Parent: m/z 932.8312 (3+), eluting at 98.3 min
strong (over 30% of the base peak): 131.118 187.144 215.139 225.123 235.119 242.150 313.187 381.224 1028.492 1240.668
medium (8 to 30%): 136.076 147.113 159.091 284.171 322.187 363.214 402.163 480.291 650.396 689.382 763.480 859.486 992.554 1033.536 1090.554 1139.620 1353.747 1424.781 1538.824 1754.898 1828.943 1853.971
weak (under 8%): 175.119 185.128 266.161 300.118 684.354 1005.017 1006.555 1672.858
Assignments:
y1 +K: 147.113
y2 +H: 284.171
y3 +P: 381.224
y4 +V: 480.291
y6 +GI: 650.396
y7 +L: 763.480
y9 +ND: 992.554
y10 +F: 1139.620
y11 +T: 1240.668
y12 +L: 1353.747
y13 +A: 1424.781
y14 +N: 1538.824
y16 +SE: 1754.898
y17 +V: 1853.971
b2 +IQ: 242.150
b3 +A: 313.187
y2-H2O: 266.161
y3-H2O: 363.214
b2-NH3: 225.123
internal-AL: 185.128
internal-LT-CO: 187.144
internal-LT: 215.139
internal-PH: 235.119
internal-SENA: 402.163
Proposed peptides:
- IQALTTDTVVSENALTFNDLGIVPHK (prob. 0.99)
PTMs: none | Error: +0.4 ppm | Intensity explained: 77% | Bonds covered: 16 of 25 | From protein: NAD-dependent epimerase/dehydratase domain-containing protein (KK1_002275, A0A151SML0) | Position in protein: 338-363 | Protein's organism: Cajanus cajan | Stretches of unproven order: I1-Q2, L4-V9, S11-E12, N18-D19, G21-I22

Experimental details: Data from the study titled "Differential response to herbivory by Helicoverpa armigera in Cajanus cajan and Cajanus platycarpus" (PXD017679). In terms of species, the sample is from Cajanus cajan. Leaf proteomes of pod borer susceptible Cajanus cajan and resistant wild relative Cajanus platycarpus are compared after Helicoverpa armigera herbivory. The design likely includes control and herbivore-fed leaves at time points such as 96 h. Recorded for this sample: material: leaf. The digesting enzyme was trypsin. Tandem mass spectra were obtained on Q Exactive HF.